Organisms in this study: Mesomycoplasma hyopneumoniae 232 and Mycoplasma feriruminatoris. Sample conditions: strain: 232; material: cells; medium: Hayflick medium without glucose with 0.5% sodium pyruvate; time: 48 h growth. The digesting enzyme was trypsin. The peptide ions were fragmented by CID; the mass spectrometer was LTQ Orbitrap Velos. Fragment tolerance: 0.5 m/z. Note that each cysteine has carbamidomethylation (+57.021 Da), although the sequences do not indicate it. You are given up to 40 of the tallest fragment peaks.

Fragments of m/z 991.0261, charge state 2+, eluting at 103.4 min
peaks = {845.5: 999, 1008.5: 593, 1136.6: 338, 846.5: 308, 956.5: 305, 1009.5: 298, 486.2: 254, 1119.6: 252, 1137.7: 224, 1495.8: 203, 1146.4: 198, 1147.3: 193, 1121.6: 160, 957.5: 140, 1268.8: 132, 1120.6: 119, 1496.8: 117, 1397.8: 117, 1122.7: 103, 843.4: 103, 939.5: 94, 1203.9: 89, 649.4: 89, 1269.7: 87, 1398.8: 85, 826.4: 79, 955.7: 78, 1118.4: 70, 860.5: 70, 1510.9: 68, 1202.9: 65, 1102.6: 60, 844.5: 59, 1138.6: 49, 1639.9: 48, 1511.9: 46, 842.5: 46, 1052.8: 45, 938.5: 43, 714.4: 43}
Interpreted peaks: 486.2 = y4, 649.4 = y5 +Y, 845.5 = y7 +PV, 1008.5 = y8 +Y, 1121.6 = y9 +L, 1268.8 = y10 +F, 1397.8 = y11 +E, 1510.9 = y12 +I, 1639.9 = y13 +E, 860.5 = b7, 1136.6 = b9 +LY, 1495.8 = b12 +PVY, 842.5 = b7-H2O, 843.4 = b7-NH3, 955.7 = b8-H2O, 956.5 = b8-NH3, 1119.6 = b9-NH3, 844.5 = b7-NH3 M+1, 846.5 = y7 M+1, 957.5 = b8-NH3 M+1, 1009.5 = y8 M+1, 1120.6 = b9-NH3 M+1, 1122.7 = y9 M+1, 1137.7 = b9 M+1, 1269.7 = y10 M+1, 1398.8 = y11 M+1, 1496.8 = b12 M+1, 1511.9 = y12 M+1
Call: NNLEIEFLYPVYPEIK
Chance of being right: 90%
Modifications: none
Calculated monoisotopic mass: 1980.0244 Da
Error: +6.7 ppm
Bond coverage: 9 of 15
Organism: Mesomycoplasma hyopneumoniae
Residues the ladder does not order: N1-L3, P10-V11, P13-K16